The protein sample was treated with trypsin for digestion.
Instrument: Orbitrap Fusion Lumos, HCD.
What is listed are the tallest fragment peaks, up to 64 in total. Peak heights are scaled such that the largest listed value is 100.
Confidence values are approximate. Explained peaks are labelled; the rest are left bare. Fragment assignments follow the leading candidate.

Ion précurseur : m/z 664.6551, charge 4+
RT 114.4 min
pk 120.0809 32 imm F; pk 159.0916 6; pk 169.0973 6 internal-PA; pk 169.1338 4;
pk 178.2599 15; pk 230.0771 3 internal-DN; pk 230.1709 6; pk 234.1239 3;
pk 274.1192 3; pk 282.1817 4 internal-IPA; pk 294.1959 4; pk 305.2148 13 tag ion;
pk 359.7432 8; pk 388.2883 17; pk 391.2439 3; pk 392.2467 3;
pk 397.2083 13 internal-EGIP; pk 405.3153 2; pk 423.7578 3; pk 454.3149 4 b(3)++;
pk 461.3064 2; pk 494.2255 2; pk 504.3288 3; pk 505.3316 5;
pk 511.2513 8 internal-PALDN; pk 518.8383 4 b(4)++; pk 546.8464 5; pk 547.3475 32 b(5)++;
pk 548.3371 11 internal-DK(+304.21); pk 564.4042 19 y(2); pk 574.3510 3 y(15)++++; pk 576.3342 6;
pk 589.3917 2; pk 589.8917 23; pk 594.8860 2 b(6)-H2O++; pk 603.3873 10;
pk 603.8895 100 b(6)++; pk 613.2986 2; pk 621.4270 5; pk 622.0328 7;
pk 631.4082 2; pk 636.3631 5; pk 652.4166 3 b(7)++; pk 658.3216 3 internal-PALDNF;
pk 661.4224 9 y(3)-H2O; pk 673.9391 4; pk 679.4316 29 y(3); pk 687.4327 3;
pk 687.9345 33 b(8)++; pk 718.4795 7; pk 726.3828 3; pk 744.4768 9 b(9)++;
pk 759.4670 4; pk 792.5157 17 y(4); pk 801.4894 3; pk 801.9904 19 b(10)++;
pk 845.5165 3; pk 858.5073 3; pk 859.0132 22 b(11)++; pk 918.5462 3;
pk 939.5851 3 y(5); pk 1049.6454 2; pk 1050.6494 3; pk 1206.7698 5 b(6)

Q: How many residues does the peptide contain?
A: Residue count: 16.

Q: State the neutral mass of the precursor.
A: Subtract 1.00728 from the m/z and multiply the result by 4: 2654.591 Da.

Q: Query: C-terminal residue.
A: Leucine or isoleucine [L/I].

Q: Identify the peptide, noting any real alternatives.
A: (+304.21)-GLK(+304.21)EGIPALDNFLDK(+304.21)L
Match confidence: very strong, 99%
Other contenders: nothing close